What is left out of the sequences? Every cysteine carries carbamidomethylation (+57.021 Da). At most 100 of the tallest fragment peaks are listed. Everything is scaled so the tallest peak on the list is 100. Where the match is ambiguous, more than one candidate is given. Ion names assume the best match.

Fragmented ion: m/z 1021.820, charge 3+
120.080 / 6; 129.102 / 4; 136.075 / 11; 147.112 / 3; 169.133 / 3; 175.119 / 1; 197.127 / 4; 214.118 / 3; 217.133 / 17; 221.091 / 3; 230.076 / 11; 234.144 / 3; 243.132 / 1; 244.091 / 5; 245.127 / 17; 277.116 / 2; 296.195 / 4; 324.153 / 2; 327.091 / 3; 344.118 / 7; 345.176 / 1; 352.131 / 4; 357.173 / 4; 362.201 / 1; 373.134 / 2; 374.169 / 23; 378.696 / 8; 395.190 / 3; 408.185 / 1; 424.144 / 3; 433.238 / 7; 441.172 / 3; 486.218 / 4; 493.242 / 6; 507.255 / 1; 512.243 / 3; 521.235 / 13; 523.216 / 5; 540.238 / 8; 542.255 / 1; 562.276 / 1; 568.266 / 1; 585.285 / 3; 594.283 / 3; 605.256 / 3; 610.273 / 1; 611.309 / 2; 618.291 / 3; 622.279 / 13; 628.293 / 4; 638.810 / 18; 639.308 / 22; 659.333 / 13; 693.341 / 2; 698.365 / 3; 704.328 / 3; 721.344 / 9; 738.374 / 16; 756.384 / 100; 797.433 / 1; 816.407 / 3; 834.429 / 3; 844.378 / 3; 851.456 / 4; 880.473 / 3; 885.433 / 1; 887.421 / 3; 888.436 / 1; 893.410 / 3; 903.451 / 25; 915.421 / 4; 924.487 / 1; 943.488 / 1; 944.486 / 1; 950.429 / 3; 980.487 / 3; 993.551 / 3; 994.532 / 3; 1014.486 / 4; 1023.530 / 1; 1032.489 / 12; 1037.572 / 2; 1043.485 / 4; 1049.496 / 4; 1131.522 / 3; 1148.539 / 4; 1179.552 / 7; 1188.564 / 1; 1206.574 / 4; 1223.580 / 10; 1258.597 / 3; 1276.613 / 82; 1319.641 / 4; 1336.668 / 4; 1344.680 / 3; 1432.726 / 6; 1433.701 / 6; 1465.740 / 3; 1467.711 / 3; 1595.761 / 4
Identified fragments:
147.112,y1 +K
234.144,y2 +S
362.201,y3 +Q
433.238,y4 +A
562.276,y5 +E
659.333,y6 +P
756.384,y7 +P
378.696,y7++
903.451,y8 +F
1032.489,y9 +E
1179.552,y10 +F
1276.613,y11 +P
638.810,y11++
1595.761,y14 +YGV
230.076,b2 +DN
344.118,b3 +N
441.172,b4 +P
540.238,b5 +V
639.308,b6 +V
738.374,b7 +V
851.456,b8 +L
1223.580,b11 +ENE
1336.668,b12 +L
1467.711,b13 +M
129.102,y1-H2O
345.176,y3-NH3
885.433,y8-H2O
1014.486,y9-H2O
1258.597,y11-H2O
327.091,b3-NH3
424.144,b4-NH3
523.216,b5-NH3
622.279,b6-NH3
721.344,b7-NH3
834.429,b8-NH3
1319.641,b12-NH3
512.243,a5
611.309,a6
169.133,PV-CO internal
197.127,PV internal
217.133,PF-CO internal
221.091,YG internal
243.132,LE internal
244.091,EN internal
245.127,PF internal
277.116,FE internal
296.195,PVV internal
324.153,PPE internal
352.131,MYG internal
357.173,LEN internal
373.134,ENE internal
374.169,ELM internal
395.190,PPEA internal
486.218,LENE internal
521.235,PFEF internal
618.291,PFEFP internal
120.080,Imm-F
136.075,Imm-Y
Sequences that fit:
1. DNNPVVVLENELMYGVPFEFPPEAQSK as its M+1 isotope - probable, 90%
PTMs: none
Calculated mass: 3061.4743 Da
Explained intensity: 83%
From protein: Pyruvate dehydrogenase E1 component subunit beta, mitochondrial (PDHB, P11177)
Species: Homo sapiens

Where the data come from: The sample comes from Homo sapiens. The sample: run type: fraction series; strain: HEK293; material: cells; dose: 1 mg peptide; fraction: 01. Cleavage enzyme: trypsin. For these spectra the fragmentation method was HCD.